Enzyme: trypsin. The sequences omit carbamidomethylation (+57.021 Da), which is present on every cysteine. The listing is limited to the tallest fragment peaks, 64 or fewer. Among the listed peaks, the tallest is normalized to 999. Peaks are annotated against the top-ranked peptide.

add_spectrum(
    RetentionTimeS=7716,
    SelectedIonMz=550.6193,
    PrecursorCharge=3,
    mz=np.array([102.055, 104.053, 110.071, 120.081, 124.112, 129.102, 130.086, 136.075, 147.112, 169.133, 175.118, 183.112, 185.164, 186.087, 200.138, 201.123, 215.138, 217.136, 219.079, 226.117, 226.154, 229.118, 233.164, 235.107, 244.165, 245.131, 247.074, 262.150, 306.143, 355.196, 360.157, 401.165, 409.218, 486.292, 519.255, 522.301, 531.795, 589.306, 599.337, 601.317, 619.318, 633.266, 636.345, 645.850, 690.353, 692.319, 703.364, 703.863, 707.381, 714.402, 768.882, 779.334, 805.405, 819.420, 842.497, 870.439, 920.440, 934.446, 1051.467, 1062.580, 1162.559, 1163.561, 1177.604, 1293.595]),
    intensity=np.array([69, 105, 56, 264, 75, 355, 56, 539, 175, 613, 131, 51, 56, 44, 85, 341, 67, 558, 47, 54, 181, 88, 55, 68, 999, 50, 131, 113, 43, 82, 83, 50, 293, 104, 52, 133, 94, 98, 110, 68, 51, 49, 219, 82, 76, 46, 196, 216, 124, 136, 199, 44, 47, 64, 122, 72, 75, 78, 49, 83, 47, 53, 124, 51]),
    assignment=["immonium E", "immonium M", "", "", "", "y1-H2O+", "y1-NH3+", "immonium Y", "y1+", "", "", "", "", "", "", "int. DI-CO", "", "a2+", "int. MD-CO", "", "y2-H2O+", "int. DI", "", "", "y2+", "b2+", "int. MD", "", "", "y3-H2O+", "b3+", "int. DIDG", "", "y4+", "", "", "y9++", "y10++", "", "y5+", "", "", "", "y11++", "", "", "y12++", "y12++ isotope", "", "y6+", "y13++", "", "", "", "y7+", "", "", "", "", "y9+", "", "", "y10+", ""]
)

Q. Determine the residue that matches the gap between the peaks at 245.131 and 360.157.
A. A residue mass of 115.027, that of aspartate (D), matches the observed gap of 115.026.

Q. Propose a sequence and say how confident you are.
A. IMDIDGYKLDLEPK (99%)